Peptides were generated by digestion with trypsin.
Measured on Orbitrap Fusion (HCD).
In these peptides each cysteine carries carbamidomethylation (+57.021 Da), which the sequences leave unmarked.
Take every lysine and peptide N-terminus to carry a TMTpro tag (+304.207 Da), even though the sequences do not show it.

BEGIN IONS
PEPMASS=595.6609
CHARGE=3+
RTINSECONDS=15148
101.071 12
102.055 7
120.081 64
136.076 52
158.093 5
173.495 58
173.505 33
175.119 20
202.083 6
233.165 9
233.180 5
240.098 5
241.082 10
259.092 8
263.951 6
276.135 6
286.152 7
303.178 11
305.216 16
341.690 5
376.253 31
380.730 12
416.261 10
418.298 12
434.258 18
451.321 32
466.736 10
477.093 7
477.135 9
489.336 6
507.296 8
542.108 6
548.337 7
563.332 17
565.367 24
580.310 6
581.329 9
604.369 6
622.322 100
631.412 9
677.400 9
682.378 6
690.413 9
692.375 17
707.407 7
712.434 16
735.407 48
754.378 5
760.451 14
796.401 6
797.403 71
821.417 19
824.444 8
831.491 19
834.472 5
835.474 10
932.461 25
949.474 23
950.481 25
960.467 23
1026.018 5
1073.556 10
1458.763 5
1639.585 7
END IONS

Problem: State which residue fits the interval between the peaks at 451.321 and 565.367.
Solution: The gap comes to 114.046. The residue that fits is asparagine (N), residue mass 114.043.

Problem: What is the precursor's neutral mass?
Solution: With 1.00728 as the proton mass, (m/z − 1.00728) × 3 = 1783.961 Da.

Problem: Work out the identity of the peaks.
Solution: 451.321: y1 +K; 565.367: y2 +N; 712.434: y3 +F; 434.258: b1 +E; 581.329: b2 +F; 682.378: b3 +T; 797.403: b4 +D; 960.467: b5 +Y; 1073.556: b6 +L; 548.337: y2-17; 102.055: immonium E; 120.081: immonium F; 136.076: immonium Y; 305.216: whole tag

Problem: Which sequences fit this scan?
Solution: {"EFTDYLFNK": "high, 99%"}
Likely interfering peptide: AMDLVQEEFLQR/3 at m/z 594.99, with 175.119: y1; 303.178: y2; 416.261: y3; 507.296: b2; 563.332: y4; 622.322: b3; 692.375: y5; 735.407: b4; 821.417: y6; 834.472: b5; 949.474: y7